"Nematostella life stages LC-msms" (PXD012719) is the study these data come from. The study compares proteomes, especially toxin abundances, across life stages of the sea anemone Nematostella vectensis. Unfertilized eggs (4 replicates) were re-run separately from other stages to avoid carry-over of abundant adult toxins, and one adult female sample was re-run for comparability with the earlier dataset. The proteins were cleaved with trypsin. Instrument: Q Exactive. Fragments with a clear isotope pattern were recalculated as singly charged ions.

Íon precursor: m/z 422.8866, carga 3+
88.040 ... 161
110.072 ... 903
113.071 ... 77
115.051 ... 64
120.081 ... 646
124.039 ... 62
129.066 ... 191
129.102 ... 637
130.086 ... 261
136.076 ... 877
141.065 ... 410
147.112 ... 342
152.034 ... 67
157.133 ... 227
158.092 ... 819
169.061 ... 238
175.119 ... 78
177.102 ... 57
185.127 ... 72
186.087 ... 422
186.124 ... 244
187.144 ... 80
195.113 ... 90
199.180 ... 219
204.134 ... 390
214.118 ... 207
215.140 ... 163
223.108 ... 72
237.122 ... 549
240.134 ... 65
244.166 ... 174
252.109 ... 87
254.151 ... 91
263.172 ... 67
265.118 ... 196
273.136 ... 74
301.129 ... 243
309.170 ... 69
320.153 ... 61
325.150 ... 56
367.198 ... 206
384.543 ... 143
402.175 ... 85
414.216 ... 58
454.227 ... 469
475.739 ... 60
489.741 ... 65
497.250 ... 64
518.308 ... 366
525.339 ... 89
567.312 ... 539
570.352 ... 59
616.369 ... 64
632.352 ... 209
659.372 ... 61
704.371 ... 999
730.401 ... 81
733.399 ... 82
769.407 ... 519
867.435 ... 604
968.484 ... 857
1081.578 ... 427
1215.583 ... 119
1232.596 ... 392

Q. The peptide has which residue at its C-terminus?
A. Lysine, written K.

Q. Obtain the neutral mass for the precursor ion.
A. The m/z less the proton mass (1.00728), all multiplied by 3, is 1265.638 Da.

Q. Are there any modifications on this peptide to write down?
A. No reportable modification.

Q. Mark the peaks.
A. 147.112 is y1 +K | 204.134 is y2 +G | 367.198 is y3 +Y | 454.227 is y4 +S | 567.312 is y5 +L | 704.371 is y6 +H | 867.435 is y7 +Y | 968.484 is y8 +T | 186.087 is b2 +NA | 129.102 is y1-H2O | 130.086 is y1-NH3 | 186.124 is y2-H2O | 475.739 is y8-H2O^2 | 169.061 is b2-NH3 | 158.092 is a2 | 157.133 is int. AL-CO | 185.127 is int. AL | 187.144 is int. LT-CO | 215.140 is int. LT | 237.122 is int. TY-CO | 265.118 is int. TY | 273.136 is int. YH-CO | 301.129 is int. YH | 402.175 is int. TYH | 414.216 is int. YHL | 110.072 is imm H | 136.076 is imm Y

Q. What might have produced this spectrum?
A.
* NALTYHLSYGK (prob. 99%)

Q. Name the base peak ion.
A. Peak m/z 704.371 -> y6: the last 6 residues (HLSYGK), charge 1+.